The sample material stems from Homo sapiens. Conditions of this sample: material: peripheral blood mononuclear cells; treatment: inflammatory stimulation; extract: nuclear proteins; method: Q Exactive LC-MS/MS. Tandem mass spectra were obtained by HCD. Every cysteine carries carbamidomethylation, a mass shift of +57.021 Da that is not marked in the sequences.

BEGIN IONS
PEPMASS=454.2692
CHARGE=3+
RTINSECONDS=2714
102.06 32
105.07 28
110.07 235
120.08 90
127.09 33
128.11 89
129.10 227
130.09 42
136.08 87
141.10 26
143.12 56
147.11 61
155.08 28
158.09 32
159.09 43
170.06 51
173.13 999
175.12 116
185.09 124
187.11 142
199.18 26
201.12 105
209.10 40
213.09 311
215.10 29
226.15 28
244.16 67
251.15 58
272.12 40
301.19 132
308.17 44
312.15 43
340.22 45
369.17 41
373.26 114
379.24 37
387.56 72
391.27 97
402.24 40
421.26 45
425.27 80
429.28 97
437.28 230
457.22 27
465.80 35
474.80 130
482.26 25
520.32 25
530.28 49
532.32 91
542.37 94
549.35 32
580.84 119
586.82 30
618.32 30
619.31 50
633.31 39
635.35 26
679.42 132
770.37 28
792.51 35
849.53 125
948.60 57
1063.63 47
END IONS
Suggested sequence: SIPDVGLHLKGPK
Est. probability: 99%
Chemical formula: C62H105N17O17 | Precursor error: -1.2 ppm | Matched intensity: 72% | Cleavages seen: 11 of 12 | From protein: Neuroblast differentiation-associated protein AHNAK (AHNAK, Q09666) | Position in protein: 1452-1464
Assigned peaks: H immonium = 110.07; GP-CO internal = 127.09; y1-H2O = 129.10; y1-NH3 = 130.09; y1 = 147.11; GP internal = 155.08; a2 = 173.13; PD-CO internal = 185.09; DV-CO internal = 187.11; b2 = 201.12; PD internal = 213.09; DV internal = 215.10; y2-H2O = 226.15; y2 = 244.16; DVG internal = 272.12; y3 = 301.19; GLH internal = 308.17; PDV internal = 312.15; y6++ = 340.22; PDVG internal = 369.17; HLK internal = 379.24; y11+++ = 387.56; GLHL internal = 421.26; y8++ = 425.27; y4 = 429.28; y9++ = 474.80; PDVGL internal = 482.26; y10++ = 532.32; y5 = 542.37; y11++ = 580.84; PDVGLH internal = 619.31; y6 = 679.42; y7 = 792.51; y8 = 849.53; y9 = 948.60; y10 = 1063.63